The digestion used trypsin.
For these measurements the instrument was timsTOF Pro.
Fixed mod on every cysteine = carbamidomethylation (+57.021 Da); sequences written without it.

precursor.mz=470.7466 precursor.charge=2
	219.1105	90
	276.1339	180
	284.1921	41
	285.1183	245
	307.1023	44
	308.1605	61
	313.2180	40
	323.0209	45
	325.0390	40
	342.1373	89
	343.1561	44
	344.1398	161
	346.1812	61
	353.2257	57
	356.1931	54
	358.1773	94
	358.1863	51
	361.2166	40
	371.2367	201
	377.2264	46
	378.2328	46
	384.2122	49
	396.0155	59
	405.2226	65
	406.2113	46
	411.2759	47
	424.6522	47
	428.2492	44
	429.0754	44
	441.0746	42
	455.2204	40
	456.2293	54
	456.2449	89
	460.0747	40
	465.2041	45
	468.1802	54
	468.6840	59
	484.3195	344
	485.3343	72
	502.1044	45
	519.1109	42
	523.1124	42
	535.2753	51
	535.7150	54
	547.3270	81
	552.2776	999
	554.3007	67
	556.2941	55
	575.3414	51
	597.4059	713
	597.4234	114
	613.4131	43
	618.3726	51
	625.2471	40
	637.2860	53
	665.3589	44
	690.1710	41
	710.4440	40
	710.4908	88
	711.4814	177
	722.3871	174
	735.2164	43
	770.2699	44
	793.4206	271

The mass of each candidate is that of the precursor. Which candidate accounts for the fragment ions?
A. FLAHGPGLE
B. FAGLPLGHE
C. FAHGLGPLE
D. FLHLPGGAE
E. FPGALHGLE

B, i.e. FAGLPLGHE.

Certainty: confident, 99%
Marked peaks:
* 219.1105 = b(2)
* 276.1339 = b(3)
* 285.1183 = y(2)
* 342.1373 = y(3)
* 405.2226 = int(PLGH)
* 455.2204 = y(4)
* 552.2776 = y(5)
* 665.3589 = y(6)
* 722.3871 = y(7)
* 793.4206 = b(8)